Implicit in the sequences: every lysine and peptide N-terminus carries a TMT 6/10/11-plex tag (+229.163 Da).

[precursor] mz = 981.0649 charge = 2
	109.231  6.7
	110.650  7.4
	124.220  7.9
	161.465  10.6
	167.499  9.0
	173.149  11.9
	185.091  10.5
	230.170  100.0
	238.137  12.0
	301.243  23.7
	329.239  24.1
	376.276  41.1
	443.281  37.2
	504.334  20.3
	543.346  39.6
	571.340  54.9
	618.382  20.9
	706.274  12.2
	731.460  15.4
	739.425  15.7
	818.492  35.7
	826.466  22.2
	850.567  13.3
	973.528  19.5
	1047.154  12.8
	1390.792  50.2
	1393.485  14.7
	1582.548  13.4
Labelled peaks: 230.17 = whole tag | 301.24 = a1 | 329.24 = b1 | 376.28 = y1 | 443.28 = b2 | 504.33 = y3 | 543.35 = a3 | 571.34 = b3 | 618.38 = y4 | 731.46 = y5 | 739.43 = b5 | 818.49 = y6 | 826.47 = b6 | 973.53 = b7 | 1390.79 = y12
Ranked matches:
1. VNQPASFAVSLNGAK, probability 99%
Mods: only the fixed ones | Monoisotopic mass: 1960.1148 Da | Backbone bonds with an ion: 11 of 14 | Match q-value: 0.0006 | Order taken from the database: P4-A5, A8-V9, G13-A14

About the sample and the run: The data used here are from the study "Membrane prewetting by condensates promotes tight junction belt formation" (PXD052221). Sample species: Canis lupus familiaris. Recorded for this sample: strain: MDCK-II. The protease here was trypsin. Acquired on Orbitrap Fusion Lumos.